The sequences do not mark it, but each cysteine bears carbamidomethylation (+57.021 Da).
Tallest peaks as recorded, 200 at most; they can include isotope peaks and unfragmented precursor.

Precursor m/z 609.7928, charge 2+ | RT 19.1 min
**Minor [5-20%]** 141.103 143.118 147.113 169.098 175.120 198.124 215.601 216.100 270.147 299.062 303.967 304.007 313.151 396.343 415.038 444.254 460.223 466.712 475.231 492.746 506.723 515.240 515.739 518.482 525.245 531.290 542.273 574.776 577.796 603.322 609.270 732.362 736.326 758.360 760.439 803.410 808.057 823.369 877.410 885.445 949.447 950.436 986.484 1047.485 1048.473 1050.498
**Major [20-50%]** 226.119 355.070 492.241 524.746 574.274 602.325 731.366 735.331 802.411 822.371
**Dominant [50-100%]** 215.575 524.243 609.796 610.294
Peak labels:
175.120: y(1)
444.254: y(4)
531.290: y(5)
602.325: y(6)
731.366: y(7)
802.411: y(8)
949.447: y(9)
475.231: y(9)++
1050.498: y(10)
574.274: y(11)++
169.098: b(2)
270.147: b(3)
885.445: y(9)-CH4SO
466.712: y(9)-NH3++
542.273: y(11)-CH4SO++
141.103: a(2)
577.796: prec-CH4SO++
609.796: prec++
574.776: y(11)++ isotope
610.294: prec++ isotope
732.362: y(7) isotope
803.410: y(8) isotope
Assignment: APTM[Oxidation]AEASAPTR
Confidence: firm
PTMs: oxidation on M4
Monoisotopic mass: 1217.5710 Da
Matched intensity: 38%
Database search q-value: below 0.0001
Precursor neutral mass: 1217.571 Da
Stretches of unproven order: A9-T11

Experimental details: The analysed material came from Bos taurus. The sample: material: testes parenchyma. Proteolytic enzyme: trypsin. MS2 spectra: HCD, acquired on Q Exactive.